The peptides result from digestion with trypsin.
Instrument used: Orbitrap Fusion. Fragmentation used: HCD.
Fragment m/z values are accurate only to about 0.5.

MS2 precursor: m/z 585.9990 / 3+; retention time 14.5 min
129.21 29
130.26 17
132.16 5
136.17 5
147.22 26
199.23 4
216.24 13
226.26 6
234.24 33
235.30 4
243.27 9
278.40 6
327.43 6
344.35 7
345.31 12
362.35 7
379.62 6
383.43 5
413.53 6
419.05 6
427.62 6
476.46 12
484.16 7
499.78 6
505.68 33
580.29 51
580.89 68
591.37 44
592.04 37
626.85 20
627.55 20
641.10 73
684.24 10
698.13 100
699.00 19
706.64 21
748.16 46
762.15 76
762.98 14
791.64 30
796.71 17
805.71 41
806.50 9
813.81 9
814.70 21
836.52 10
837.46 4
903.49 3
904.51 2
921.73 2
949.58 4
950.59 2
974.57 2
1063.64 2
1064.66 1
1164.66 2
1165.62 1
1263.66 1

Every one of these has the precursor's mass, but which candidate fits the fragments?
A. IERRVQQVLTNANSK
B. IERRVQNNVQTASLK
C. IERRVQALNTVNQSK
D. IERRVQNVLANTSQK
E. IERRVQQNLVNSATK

C
Count the b and y ions that match: 10 for A, 8 for B, 16 for C, 8 for D and 6 for E.

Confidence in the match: very high, 99%
Labelled peaks:
| m/z | ion |
|---|---|
| 147.22 | y1 |
| 234.24 | y2 |
| 362.35 | y3 |
| 476.46 | y4 |
| 903.49 | y8 |
| 974.57 | y9 |
| 505.68 | y13^3 |
| 243.27 | b2 |
| 278.40 | b4^2 |
| 484.16 | b8^2 |
| 591.37 | b10^2 |
| 641.10 | b11^2 |
| 698.13 | b12^2 |
| 762.15 | b13^2 |
| 805.71 | b14^2 |
| 129.21 | y1-H2O |
| 216.24 | y2-H2O |
| 344.35 | y3-H2O |
| 345.31 | y3-NH3 |
| 836.52 | b7-NH3 |
| 949.58 | b8-NH3 |
| 1063.64 | b9-NH3 |
| 796.71 | b14-H2O^2 |
| 580.29 | p-H2O^3 |
| 837.46 | b7-NH3 M+1 |
| 904.51 | y8 M+1 |
| 950.59 | b8-NH3 M+1 |
| 1064.66 | b9-NH3 M+1 |